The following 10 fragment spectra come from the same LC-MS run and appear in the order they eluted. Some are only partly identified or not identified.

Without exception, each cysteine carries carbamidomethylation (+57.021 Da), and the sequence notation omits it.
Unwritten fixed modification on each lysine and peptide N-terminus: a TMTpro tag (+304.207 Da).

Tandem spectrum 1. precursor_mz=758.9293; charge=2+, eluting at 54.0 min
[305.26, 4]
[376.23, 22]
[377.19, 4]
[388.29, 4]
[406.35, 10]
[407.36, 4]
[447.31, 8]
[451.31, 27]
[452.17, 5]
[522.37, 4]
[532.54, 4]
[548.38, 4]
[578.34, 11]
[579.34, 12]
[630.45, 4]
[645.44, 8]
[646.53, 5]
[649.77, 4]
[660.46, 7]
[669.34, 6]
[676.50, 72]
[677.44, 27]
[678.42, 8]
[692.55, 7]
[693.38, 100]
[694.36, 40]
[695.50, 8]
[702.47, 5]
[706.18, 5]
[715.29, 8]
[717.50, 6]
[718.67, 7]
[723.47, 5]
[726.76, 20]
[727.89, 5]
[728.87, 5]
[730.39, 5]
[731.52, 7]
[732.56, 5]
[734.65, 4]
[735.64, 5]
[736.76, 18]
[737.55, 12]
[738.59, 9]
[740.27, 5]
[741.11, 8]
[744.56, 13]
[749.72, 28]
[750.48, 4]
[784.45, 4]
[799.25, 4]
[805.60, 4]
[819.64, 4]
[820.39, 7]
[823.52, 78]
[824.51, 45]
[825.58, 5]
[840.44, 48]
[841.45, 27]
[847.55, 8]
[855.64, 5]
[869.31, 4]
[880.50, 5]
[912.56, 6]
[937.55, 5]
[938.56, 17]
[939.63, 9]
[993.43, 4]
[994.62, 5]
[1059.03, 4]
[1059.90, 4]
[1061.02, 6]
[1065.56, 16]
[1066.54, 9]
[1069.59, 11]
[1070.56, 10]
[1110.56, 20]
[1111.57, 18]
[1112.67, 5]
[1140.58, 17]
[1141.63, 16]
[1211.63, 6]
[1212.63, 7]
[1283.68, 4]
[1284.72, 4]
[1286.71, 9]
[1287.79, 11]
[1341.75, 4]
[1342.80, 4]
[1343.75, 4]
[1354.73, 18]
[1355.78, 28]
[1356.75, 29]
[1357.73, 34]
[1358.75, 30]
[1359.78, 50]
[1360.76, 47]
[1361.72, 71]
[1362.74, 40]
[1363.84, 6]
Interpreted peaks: 376.23 is b1 | 377.19 is b1 13C | 447.31 is b2 | 451.31 is y1 | 452.17 is y1 13C | 522.37 is y2 | 578.34 is b3 | 579.34 is y3 | 676.50 is y4 | 677.44 is y4 13C | 693.38 is b4 | 694.36 is b4 13C | 749.72 is p-H2O²⁺ | 823.52 is y5 | 824.51 is y5 13C | 840.44 is b5 | 841.45 is b5 13C | 937.55 is b6 | 938.56 is y6 | 939.63 is y6 13C | 994.62 is b7 | 1065.56 is b8 | 1066.54 is b8 13C | 1069.59 is y7 | 1140.58 is y8 | 1141.63 is y8 13C
Ranked matches: {"AAMDFPGAK via the M+1 peak": 0.99}

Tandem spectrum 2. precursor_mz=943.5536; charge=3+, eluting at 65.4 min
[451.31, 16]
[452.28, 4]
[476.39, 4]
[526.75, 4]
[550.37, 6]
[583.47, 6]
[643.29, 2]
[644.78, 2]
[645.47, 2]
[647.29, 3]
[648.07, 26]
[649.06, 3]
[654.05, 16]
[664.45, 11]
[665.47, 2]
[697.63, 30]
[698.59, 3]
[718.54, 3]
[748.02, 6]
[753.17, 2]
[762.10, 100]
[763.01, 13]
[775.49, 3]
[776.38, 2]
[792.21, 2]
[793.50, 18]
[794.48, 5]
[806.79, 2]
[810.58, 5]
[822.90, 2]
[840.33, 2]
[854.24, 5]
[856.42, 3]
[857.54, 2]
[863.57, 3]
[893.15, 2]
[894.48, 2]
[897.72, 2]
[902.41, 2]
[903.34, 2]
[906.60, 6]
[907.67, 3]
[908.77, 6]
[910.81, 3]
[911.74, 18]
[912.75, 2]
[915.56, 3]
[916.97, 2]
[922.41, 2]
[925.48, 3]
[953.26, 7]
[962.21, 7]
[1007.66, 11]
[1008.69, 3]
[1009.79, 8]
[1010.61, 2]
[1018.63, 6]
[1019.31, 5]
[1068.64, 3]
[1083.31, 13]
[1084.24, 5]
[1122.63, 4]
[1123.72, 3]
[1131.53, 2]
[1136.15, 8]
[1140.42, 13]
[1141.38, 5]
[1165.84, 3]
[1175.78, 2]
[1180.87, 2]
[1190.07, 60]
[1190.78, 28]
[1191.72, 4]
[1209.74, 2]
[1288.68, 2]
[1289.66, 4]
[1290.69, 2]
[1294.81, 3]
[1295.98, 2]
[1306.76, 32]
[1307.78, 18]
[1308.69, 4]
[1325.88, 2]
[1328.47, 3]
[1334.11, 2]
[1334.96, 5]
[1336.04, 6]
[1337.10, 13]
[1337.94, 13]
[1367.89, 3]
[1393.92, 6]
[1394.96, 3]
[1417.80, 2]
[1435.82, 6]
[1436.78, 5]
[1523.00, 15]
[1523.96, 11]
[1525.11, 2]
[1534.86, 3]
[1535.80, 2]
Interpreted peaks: 451.31 is y1 | 452.28 is y1 13C | 476.39 is b3²⁺ | 550.37 is y2 | 583.47 is b5²⁺ | 648.07 is b6²⁺ | 654.05 is y9²⁺ | 664.45 is y3 | 665.47 is y3 13C | 697.63 is b7²⁺ | 718.54 is y10²⁺ | 762.10 is b8²⁺ | 775.49 is y4-H2O | 793.50 is y4 | 794.48 is y4 13C | 854.24 is b10²⁺ | 906.60 is y5 | 907.67 is y5 13C | 911.74 is b11²⁺ | 962.21 is b12²⁺ | 1007.66 is y6 | 1008.69 is y6 13C | 1009.79 is b13-H2O²⁺ | 1018.63 is b13²⁺ | 1083.31 is b14²⁺ | 1122.63 is y7 | 1123.72 is y7 13C | 1140.42 is b15²⁺ | 1165.84 is b5 | 1190.07 is b16²⁺ | 1209.74 is y8 | 1294.81 is b6 | 1295.98 is b6 13C | 1306.76 is y9 | 1307.78 is y9 13C | 1393.92 is b7 | 1394.96 is b7 13C | 1417.80 is y10-H2O | 1435.82 is y10 | 1436.78 is y10 13C | 1523.00 is b8 | 1523.96 is b8 13C | 1534.86 is y11 | 1535.80 is y11 13C
Ranked matches: {"KTITLEVEPSDTIENVK": 0.99}

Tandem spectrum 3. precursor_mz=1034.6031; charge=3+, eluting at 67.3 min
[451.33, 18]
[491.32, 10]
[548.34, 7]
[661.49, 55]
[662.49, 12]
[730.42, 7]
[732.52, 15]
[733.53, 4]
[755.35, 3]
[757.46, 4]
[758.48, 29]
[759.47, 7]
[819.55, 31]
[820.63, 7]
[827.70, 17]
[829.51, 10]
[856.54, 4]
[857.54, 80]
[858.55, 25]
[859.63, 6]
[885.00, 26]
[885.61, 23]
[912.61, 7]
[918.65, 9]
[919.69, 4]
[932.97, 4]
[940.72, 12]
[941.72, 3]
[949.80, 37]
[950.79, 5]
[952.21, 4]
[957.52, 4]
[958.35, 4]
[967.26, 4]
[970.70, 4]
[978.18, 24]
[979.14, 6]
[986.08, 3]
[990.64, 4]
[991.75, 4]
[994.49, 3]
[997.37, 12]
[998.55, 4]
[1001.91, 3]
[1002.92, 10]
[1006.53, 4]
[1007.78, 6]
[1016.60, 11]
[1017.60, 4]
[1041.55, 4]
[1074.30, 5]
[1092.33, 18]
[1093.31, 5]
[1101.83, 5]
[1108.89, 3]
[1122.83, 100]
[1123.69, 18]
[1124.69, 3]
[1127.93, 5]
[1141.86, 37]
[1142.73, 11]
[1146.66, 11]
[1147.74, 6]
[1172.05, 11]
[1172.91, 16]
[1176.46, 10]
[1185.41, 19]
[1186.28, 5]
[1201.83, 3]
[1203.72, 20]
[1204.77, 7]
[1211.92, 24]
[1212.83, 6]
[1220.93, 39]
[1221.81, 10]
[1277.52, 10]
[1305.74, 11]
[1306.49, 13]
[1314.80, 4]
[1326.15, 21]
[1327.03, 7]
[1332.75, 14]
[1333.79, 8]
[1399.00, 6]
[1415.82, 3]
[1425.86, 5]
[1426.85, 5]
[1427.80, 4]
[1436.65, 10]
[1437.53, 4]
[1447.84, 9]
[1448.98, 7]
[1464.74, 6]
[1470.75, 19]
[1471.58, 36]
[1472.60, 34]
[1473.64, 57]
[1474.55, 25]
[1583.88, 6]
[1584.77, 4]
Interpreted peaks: 451.33 is y1 | 491.32 is b2 | 548.34 is b3 | 661.49 is y3 | 662.49 is y3 13C | 730.42 is a5 | 732.52 is y4 | 733.53 is y4 13C | 758.48 is b5 | 759.47 is b5 13C | 819.55 is y5 | 820.63 is y5 13C | 827.70 is b11²⁺ | 829.51 is a6 | 857.54 is b6 | 858.55 is b6 13C | 885.00 is b12²⁺ | 918.65 is y6 | 919.69 is y6 13C | 940.72 is y12²⁺ or b13-H2O²⁺ | 949.80 is b13²⁺ | 978.18 is b14²⁺ | 1074.30 is y15²⁺ | 1092.33 is b16²⁺ | 1122.83 is y16²⁺ | 1141.86 is b17²⁺ | 1146.66 is y8 | 1147.74 is y8 13C | 1172.05 is y17²⁺ | 1185.41 is b18²⁺ | 1203.72 is y9 | 1204.77 is y9 13C | 1211.92 is b19-H2O²⁺ | 1220.93 is b19²⁺ | 1277.52 is y19²⁺ | 1305.74 is y20²⁺ | 1314.80 is y10-H2O | 1326.15 is b21²⁺ | 1332.75 is y10 | 1333.79 is y10 13C | 1447.84 is y11 | 1448.98 is y11 13C
Ranked matches: {"GEGPIVPAPVKDEGPMVSAPIK via the M+1 peak": 0.99}

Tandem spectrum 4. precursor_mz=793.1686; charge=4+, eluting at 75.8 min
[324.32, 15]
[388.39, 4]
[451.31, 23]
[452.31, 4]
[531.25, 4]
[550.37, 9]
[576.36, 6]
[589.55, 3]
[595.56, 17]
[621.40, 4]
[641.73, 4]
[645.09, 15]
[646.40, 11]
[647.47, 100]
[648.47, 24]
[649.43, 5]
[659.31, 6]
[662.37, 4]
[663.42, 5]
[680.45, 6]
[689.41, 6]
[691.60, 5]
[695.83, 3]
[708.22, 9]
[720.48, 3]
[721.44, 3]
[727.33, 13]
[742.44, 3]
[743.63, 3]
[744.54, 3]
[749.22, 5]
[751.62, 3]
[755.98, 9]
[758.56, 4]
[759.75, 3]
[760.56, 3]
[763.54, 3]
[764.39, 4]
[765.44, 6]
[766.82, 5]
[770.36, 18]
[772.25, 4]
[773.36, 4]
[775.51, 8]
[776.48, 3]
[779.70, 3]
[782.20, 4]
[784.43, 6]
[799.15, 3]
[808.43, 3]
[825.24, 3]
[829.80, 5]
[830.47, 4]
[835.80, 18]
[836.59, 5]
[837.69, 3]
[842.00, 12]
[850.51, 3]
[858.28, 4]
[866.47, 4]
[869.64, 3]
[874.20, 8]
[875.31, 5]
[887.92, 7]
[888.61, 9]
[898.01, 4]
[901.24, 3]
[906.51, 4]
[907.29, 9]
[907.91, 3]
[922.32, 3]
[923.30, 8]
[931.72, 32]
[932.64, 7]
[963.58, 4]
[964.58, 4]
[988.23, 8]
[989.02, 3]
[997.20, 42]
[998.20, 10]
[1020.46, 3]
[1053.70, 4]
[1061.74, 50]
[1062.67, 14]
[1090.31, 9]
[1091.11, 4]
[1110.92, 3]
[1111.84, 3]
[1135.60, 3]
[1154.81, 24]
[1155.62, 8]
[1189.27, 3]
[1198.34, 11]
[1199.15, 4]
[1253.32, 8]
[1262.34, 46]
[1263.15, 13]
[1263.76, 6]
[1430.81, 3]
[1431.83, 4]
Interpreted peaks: 324.32 is y3²⁺ | 451.31 is y1 | 452.31 is y1 13C | 550.37 is y2 | 576.36 is b3 | 595.56 is b9²⁺ | 645.09 is b10²⁺ | 647.47 is y3 | 648.47 is y3 13C | 689.41 is b4 | 770.36 is b5-H2O | 775.51 is y4 | 776.48 is y4 13C | 931.72 is b14²⁺ | 988.23 is b15-H2O²⁺ | 997.20 is b15²⁺ | 1061.74 is b16²⁺ | 1090.31 is b17²⁺ | 1154.81 is b18²⁺ | 1198.34 is b19²⁺ | 1253.32 is b20-H2O²⁺ | 1262.34 is b20²⁺
Ranked matches: {"TVALVTDNAVYHWSMEGESQPVK": 0.99}

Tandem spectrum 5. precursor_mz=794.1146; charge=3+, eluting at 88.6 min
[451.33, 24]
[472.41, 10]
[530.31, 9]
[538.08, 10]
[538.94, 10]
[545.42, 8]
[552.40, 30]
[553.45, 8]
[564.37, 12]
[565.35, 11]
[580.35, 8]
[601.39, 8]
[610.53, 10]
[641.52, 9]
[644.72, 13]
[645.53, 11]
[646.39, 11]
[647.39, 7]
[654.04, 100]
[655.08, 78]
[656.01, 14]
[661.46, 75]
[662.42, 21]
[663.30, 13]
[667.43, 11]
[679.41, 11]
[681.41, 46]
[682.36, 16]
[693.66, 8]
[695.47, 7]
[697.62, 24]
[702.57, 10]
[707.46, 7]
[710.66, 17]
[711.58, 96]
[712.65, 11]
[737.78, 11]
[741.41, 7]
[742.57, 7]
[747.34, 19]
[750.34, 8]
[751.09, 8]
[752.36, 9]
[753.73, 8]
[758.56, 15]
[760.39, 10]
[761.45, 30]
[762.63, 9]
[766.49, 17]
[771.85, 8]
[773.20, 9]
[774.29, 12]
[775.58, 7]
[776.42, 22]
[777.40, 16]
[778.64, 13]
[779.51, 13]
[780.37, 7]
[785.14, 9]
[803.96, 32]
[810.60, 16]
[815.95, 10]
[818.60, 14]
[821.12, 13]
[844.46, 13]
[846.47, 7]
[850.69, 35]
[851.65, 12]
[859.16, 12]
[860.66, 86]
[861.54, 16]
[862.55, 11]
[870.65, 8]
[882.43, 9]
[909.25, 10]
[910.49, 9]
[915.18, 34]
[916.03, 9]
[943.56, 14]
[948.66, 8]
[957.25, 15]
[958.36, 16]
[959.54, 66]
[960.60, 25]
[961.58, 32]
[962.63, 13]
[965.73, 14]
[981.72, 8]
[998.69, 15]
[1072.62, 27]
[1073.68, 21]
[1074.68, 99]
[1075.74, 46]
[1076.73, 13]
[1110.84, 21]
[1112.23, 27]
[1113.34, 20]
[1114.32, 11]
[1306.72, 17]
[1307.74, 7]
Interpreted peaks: 451.33 is y1 | 538.08 is b7²⁺ | 552.40 is y2 | 553.45 is y2 13C | 654.04 is y8²⁺ | 681.41 is y3 | 682.36 is y3 13C | 710.66 is y9²⁺ | 711.58 is b10²⁺ | 761.45 is b4 | 762.63 is b4 13C | 810.60 is y11²⁺ | 844.46 is b5-H2O | 850.69 is b12²⁺ | 915.18 is b13²⁺ | 943.56 is b6-H2O | 959.54 is y5 | 960.60 is y5 13C | 961.58 is b6 | 962.63 is b6 13C | 965.73 is b14²⁺ | 1072.62 is y6 | 1073.68 is y6 13C | 1074.68 is b7 | 1075.74 is b7 13C | 1306.72 is y8 | 1307.74 is y8 13C
Ranked matches: {"DLLDTVLPHLYN[Deamidated]ETK": 0.98}

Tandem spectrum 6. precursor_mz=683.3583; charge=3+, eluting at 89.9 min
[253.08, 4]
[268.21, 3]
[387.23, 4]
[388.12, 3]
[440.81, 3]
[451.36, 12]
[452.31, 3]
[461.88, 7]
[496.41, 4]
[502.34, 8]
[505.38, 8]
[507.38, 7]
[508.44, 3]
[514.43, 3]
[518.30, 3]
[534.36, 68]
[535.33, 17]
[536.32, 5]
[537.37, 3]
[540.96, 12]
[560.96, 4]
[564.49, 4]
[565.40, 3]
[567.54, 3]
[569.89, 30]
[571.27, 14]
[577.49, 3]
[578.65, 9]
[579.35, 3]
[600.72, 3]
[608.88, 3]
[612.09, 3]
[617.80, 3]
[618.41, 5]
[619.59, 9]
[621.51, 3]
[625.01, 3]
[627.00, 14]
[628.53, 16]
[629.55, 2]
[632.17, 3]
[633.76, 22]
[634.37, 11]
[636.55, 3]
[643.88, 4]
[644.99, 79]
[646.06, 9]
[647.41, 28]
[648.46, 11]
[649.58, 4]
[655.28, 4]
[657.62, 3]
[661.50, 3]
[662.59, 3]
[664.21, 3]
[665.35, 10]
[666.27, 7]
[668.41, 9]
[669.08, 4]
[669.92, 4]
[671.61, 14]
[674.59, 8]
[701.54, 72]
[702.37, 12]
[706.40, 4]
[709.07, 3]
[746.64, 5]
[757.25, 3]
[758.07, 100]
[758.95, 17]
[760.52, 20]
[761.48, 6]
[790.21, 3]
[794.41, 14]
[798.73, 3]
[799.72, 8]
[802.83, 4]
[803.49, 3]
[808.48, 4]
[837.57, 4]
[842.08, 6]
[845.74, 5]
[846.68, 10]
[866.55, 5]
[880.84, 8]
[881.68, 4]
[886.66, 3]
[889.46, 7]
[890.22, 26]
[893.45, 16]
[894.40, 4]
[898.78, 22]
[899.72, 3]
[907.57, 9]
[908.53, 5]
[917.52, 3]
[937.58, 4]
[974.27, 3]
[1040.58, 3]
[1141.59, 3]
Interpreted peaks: 253.08 is y2 | 534.36 is y5 | 535.33 is y5 13C | 571.27 is b7²⁺ | 577.49 is b3 | 644.99 is b8²⁺ | 647.41 is y6 | 648.46 is y6 13C | 701.54 is b9²⁺ | 706.40 is b4 | 758.07 is b10²⁺ | 760.52 is y7 | 761.48 is y7 13C | 866.55 is b5 | 898.78 is b13²⁺ | 907.57 is y8 | 908.53 is y8 13C | 1141.59 is b7
Ranked matches: {"GSQECFQFILPALPH": 0.90}

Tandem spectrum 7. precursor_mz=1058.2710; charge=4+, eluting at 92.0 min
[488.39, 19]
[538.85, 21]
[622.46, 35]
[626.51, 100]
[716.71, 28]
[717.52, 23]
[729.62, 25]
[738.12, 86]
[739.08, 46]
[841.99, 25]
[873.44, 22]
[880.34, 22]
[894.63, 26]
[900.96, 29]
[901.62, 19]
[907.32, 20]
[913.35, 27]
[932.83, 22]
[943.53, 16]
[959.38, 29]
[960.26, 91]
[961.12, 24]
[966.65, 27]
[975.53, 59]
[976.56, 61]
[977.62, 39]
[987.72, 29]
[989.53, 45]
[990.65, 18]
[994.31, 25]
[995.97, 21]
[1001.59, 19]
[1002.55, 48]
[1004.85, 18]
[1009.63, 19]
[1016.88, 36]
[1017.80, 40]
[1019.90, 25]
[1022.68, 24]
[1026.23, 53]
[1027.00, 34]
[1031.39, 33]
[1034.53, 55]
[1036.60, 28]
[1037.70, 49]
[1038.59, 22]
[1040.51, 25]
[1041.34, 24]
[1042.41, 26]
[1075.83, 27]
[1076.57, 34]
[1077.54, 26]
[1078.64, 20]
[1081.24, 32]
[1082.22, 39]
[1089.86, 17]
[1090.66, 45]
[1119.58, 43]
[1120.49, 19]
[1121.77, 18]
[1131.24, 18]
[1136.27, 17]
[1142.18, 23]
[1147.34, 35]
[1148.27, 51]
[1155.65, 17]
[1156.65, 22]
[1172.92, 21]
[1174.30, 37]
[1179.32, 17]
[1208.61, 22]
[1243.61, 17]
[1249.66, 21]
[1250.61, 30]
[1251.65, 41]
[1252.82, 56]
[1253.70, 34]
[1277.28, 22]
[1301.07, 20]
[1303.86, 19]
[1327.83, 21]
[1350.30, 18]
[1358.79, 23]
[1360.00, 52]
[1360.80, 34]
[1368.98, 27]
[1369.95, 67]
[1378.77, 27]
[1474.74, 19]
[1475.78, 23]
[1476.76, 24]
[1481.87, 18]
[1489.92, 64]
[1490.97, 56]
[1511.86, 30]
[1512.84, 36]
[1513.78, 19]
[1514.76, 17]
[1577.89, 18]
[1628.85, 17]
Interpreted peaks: 488.39 is y9²⁺ | 538.85 is y10²⁺ | 959.38 is y19²⁺ | 975.53 is y9 | 1036.60 is b7 | 1076.57 is y10 | 1077.54 is y10 13C | 1089.86 is y21²⁺ | 1147.34 is b19-H2O²⁺ | 1251.65 is b9 | 1474.74 is y14 | 1511.86 is b11
Ranked matches: {"QTQFGGLNTPYPGGLNTPYPGGMTPGLMTPGTGELDMR via the M+2 peak": 0.70, "another sequence or form": 0.30}

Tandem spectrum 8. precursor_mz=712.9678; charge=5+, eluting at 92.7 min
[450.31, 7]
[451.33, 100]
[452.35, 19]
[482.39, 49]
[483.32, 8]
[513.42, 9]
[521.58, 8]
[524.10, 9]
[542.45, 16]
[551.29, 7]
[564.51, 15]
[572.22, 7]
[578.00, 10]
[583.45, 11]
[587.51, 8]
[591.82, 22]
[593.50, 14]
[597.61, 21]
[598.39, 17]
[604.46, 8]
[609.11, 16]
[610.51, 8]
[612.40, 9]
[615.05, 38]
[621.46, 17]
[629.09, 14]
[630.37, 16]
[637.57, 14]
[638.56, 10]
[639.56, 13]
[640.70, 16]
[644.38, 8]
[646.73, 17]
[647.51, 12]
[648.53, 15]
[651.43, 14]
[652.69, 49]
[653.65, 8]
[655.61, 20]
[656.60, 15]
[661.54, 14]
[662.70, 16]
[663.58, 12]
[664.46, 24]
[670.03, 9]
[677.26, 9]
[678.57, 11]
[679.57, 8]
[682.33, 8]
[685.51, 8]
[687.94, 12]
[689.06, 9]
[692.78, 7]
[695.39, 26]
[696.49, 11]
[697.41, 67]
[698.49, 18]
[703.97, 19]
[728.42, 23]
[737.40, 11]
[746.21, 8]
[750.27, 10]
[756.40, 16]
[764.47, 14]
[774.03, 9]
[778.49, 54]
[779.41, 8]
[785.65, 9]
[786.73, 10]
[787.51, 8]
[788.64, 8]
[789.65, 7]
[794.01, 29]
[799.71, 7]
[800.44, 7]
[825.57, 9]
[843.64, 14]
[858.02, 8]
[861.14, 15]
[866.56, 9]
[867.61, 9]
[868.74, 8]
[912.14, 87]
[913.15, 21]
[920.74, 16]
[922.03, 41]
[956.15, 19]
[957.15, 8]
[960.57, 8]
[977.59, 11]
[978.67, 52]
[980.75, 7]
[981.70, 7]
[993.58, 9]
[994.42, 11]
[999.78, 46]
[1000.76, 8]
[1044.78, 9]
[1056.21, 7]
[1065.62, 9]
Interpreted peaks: 451.33 is y1 | 452.35 is y1 13C | 564.51 is y2 | 621.46 is y3 | 651.43 is b3 | 764.47 is b4 | 861.14 is y13²⁺ | 920.74 is b14²⁺ | 956.15 is b15²⁺ | 1056.21 is b17²⁺
Ranked matches: {"SCVLFNCAALASQIAAEQNLDNDEGLK via the M+1 peak": 0.90}

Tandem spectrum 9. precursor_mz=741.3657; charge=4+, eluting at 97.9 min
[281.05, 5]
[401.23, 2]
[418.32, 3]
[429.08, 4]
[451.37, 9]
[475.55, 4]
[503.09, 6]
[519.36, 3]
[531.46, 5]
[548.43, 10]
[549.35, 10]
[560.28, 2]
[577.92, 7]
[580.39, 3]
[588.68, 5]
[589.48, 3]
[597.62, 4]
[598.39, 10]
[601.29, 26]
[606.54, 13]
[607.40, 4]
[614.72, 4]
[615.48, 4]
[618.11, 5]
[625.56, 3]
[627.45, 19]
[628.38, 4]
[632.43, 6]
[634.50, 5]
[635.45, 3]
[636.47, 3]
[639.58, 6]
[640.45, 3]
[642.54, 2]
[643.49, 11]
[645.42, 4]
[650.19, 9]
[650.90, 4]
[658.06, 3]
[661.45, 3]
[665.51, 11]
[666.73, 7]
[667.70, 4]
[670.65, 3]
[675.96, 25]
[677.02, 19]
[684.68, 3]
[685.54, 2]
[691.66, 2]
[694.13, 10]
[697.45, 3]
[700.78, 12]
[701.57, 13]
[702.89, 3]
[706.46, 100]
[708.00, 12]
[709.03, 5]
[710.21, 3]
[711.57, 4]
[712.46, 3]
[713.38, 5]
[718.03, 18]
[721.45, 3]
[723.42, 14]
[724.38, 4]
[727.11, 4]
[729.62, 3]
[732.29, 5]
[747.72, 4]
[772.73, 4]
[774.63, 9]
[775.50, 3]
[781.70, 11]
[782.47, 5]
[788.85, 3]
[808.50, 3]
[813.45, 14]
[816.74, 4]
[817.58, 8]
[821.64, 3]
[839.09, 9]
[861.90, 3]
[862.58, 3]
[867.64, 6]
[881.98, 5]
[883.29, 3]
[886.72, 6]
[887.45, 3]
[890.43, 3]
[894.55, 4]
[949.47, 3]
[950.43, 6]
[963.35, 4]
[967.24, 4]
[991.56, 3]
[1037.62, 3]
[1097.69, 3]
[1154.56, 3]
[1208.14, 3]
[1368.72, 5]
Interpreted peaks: 451.37 is y1 | 548.43 is y2 | 643.49 is y9²⁺ | 665.51 is b8²⁺ | 708.00 is y10²⁺ | 774.63 is b10²⁺ | 781.70 is y11²⁺ | 839.09 is b11²⁺ | 890.43 is b5 | 950.43 is y6 | 1037.62 is b6
Ranked matches: {"TAYSYFYEAFEGYDSIDSPK via the M+1 peak": 0.90}

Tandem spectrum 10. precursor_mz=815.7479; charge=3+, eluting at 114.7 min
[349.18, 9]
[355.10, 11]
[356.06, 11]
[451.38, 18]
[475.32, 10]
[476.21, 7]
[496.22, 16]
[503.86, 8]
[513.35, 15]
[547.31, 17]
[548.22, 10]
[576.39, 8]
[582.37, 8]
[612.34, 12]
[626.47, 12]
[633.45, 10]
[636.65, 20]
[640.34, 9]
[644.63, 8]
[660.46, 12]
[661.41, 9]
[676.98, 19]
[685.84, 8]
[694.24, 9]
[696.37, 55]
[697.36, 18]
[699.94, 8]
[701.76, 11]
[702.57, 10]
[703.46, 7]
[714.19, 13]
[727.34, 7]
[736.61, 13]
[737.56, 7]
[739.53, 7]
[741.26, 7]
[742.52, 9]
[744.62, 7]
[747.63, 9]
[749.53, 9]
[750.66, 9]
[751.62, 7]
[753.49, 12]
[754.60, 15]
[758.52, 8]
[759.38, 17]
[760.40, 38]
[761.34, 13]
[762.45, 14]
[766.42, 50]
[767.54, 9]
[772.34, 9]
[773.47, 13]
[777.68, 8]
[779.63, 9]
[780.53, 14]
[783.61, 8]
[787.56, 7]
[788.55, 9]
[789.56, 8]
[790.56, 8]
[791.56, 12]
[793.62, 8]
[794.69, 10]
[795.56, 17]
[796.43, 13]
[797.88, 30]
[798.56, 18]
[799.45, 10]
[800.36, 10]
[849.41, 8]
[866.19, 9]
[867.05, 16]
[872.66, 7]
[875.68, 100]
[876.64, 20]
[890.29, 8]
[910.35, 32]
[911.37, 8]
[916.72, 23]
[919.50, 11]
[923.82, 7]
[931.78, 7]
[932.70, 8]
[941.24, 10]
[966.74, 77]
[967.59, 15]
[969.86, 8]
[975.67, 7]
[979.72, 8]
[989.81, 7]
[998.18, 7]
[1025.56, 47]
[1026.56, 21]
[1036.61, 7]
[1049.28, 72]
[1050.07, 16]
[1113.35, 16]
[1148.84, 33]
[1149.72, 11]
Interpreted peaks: 349.18 is y3 | 475.32 is b2 | 496.22 is y4 | 576.39 is b3 | 633.45 is b4 | 676.98 is b10²⁺ | 696.37 is y6 | 697.36 is y6 13C | 762.45 is b12²⁺ | 875.68 is b14²⁺ | 910.35 is b6 or b15-H2O²⁺ | 966.74 is b16-H2O²⁺ | 975.67 is b16²⁺ | 1025.56 is b7 | 1026.56 is b7 13C | 1036.61 is y9 | 1049.28 is b17²⁺ | 1113.35 is b18²⁺ | 1148.84 is b19²⁺
Ranked matches: {"AVTGYNDPETGNIISLFQAM": 0.90}

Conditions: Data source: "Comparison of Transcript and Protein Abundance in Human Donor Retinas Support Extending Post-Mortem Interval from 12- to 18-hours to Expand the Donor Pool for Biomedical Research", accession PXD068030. Sample from Homo sapiens. The sample: material: retina (macular punch inferior to fovea); mixed in multiplex: post-mortem interval 12 h and 18 h, 7 donors; fraction: high pH fraction 29% acetonitrile. The digesting enzyme was trypsin. Spectra from Orbitrap Eclipse, fragmentation method CID. Expect fragment mass errors of up to 0.5 m/z.